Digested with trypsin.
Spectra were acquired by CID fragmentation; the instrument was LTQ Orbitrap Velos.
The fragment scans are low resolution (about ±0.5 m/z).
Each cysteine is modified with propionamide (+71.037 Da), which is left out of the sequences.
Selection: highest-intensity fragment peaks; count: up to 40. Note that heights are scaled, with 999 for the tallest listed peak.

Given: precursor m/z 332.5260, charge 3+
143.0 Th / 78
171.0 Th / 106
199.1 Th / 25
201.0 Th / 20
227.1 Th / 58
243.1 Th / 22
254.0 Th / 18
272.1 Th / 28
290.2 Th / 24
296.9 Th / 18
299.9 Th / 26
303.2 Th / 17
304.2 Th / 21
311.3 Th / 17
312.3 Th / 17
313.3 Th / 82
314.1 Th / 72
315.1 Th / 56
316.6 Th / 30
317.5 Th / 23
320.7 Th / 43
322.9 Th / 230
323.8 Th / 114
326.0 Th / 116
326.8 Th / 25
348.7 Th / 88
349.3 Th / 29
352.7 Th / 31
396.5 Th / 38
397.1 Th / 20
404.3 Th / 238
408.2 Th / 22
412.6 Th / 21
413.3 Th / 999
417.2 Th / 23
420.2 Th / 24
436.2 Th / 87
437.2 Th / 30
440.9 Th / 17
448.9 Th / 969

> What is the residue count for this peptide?
The peptide has 9 residues.

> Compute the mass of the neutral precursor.
994.556 Da, calculated as (m/z − 1.00728) × 3.

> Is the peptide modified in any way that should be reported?
Nope.

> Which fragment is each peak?
313.3: y(5)++; 348.7: y(6)++ +A; 413.3: y(7)++ +E; 448.9: y(8)++ +A; 171.0: b(2) +VA; 404.3: y(7)-H2O++

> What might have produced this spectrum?
VAEAPQRPK
P(correct): 98%

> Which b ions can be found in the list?
b2.

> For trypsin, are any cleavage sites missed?
The peptide contains none.